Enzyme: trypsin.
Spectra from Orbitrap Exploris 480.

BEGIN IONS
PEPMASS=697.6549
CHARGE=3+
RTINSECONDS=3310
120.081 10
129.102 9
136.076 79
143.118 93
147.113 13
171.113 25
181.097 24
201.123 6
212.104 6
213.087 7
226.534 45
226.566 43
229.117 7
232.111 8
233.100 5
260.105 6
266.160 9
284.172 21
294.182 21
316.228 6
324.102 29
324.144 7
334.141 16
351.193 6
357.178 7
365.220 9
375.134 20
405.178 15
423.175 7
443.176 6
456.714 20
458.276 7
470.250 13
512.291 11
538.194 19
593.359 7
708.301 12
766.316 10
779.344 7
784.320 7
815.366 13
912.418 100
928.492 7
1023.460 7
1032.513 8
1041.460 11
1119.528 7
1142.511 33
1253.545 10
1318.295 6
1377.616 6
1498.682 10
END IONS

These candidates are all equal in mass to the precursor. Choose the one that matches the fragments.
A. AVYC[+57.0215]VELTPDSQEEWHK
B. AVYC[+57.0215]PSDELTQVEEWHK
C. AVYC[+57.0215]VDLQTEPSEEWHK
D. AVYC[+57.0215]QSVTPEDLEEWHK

Option C. Compare the matched b and y ions: 5 for A, 4 for B, 11 for C and 4 for D.

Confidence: 99%
Explained peaks:
129.102,y1-H2O
136.076,Y immonium
143.118,a2
147.113,y1
171.113,b2
201.123,internal-DL-CO
229.117,internal-DL
232.111,internal-C[+57.0215]V-CO
260.105,internal-C[+57.0215]V
266.160,y2-H2O
284.172,y2
324.102,internal-YC[+57.0215]
324.144,internal-WH
357.178,internal-DLQ
375.134,internal-C[+57.0215]VD
443.176,internal-EPSE
456.714,y7^2
470.250,y3
538.194,internal-YC[+57.0215]VD
708.301,b6
766.316,internal-PSEEWH
815.366,y6
912.418,y7
1023.460,y8-H2O
1041.460,y8
1142.511,y9
1253.545,y10-NH3
1498.682,y12